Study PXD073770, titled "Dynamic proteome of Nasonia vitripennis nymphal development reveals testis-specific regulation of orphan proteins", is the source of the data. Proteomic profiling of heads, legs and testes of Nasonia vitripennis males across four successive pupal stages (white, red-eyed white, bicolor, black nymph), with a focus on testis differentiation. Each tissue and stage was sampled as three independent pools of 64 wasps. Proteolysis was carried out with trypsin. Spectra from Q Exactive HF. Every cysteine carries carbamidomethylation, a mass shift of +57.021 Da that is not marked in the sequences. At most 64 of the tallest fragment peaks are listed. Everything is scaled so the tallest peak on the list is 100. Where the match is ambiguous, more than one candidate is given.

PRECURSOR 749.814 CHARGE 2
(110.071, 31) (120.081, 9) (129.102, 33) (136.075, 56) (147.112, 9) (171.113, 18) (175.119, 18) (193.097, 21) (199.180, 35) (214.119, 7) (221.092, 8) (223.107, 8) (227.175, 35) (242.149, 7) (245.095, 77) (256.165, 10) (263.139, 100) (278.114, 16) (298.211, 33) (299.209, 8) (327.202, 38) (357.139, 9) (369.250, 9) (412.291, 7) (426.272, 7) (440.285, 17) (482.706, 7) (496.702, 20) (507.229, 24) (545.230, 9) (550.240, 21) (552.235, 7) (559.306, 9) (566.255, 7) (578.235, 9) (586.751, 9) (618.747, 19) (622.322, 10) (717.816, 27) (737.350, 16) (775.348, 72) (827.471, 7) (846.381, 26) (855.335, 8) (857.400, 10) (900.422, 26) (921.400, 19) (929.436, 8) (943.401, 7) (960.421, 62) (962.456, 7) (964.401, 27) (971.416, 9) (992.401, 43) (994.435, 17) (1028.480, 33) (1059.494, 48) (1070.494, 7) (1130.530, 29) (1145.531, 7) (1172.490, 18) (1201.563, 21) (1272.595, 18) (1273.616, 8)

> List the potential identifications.
GYGYHGYGHPM[+15.9949]PF, probability 99%

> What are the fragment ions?
immonium H 110.071; immonium F 120.081; immonium Y 136.075; a2 193.097; b2 221.092; y2 263.139; b3 278.114; b9^2+ 496.702; y4 507.229; b10^2+ 545.230; a5 550.240; b5 578.235; b11^2+ 618.747; prec-CH4SO^2+ 717.816; b8 855.335; y8 921.400; a9 964.401; b9 992.401; b11-CH4SO 1172.490